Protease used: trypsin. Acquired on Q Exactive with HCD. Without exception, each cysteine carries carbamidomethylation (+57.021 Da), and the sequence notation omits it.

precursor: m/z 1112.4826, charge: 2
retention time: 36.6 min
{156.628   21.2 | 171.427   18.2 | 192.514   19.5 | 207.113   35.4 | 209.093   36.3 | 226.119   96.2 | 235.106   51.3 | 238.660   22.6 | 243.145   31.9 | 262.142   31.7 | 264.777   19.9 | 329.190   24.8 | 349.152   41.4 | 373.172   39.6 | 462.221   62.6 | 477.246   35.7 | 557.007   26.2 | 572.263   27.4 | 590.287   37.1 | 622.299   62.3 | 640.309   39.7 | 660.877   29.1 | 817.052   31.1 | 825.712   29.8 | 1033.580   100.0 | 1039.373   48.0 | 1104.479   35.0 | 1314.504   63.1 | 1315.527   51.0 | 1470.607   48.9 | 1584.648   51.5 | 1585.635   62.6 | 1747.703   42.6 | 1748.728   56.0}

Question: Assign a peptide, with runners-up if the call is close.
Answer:
1. YANKYNGVFQECCQAEDK [near certain]

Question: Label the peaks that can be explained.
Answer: 262.142 = y2, 462.221 = y4, 590.287 = y5, 1039.373 = y8, 1314.504 = y10, 1470.607 = y12, 1584.648 = y13, 1747.703 = y14, 235.106 = b2, 349.152 = b3, 477.246 = b4, 640.309 = b5, 373.172 = y3-18, 572.263 = y5-18, 622.299 = b5-18, 207.113 = a2, 243.145 = int. NK